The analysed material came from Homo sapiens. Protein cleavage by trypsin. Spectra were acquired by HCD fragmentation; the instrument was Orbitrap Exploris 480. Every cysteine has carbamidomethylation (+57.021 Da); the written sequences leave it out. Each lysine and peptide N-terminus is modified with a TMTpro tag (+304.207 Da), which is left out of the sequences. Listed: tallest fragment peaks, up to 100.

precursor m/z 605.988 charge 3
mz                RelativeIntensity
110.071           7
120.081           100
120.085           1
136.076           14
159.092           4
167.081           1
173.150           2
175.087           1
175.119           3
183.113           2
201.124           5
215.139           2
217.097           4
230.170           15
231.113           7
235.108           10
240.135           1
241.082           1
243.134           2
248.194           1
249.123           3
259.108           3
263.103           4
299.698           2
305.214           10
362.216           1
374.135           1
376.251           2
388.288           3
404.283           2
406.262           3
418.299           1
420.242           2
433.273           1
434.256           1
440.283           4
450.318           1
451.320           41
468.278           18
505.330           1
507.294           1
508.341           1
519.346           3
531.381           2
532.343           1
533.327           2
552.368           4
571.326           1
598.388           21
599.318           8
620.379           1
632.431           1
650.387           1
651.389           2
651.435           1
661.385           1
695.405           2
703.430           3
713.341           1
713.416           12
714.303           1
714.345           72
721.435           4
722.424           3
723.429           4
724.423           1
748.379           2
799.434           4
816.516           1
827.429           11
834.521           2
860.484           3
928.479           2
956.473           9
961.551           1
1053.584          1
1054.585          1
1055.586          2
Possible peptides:
- YMDIEFDFK (very high, 99%)
Mods: only the fixed ones
Calculated mass: 1814.9410 Da
Cleavages seen: 8 of 8
Precursor neutral mass: 1814.942 Da
Peaks accounted for: imm(F) = 120.081, b3 = 714.345, y1 = 451.320, y2 = 598.388, b1 = 468.278, imm(Y) = 136.076, y3 = 713.416, b4 = 827.429, tag ion = 305.214, int. FD-CO = 235.108, b5 = 956.473, b2 = 599.318, int. FD = 263.103, a1 = 440.283, a4 = 799.434, y4 = 860.484, a5 = 928.479, int. IE-CO = 215.139, y3-H2O = 695.405, int. IE = 243.134, y2 2+ = 299.698, a2 = 571.326